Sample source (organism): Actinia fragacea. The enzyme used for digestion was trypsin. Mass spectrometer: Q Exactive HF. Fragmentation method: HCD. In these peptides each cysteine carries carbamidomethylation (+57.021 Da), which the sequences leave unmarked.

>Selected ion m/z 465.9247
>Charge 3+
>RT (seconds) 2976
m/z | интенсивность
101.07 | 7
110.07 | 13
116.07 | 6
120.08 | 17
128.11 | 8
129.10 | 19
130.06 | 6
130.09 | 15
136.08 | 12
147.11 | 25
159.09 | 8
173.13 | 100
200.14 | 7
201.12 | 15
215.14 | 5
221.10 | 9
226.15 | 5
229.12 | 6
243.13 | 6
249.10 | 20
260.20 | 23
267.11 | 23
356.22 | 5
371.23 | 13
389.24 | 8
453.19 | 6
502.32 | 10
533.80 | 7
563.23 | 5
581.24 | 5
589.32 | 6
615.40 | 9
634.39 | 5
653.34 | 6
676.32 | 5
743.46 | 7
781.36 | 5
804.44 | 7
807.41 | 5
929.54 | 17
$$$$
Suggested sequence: SIEHWQLIELK (confident)
PTMs: none
Calculated mass: 1394.7558 Da
Precursor mass error: -2.5 ppm
Matched intensity: 78%
Precursor neutral mass: 1394.752 Da
Cleavage: one end was not made by the enzyme
Stretches of unproven order: S1-I2
Labelled peaks: 173.13 -> a2, 147.11 -> y1, 260.20 -> y2, 267.11 -> internal-EH, 249.10 -> internal-EH-H2O, 129.10 -> y1-H2O, 929.54 -> y7, 201.12 -> b2, 130.09 -> y1-NH3, 371.23 -> y3-H2O, 110.07 -> immonium H, 502.32 -> y4, 615.40 -> y5, 389.24 -> y3, 159.09 -> immonium W, 533.80 -> y8^2+, 743.46 -> y6, 101.07 -> immonium Q, 243.13 -> internal-IE, 589.32 -> y9-H2O^2+, 453.19 -> internal-EHW, 356.22 -> internal-LIE, 581.24 -> internal-EHWQ, 781.36 -> b6, 215.14 -> internal-IE-CO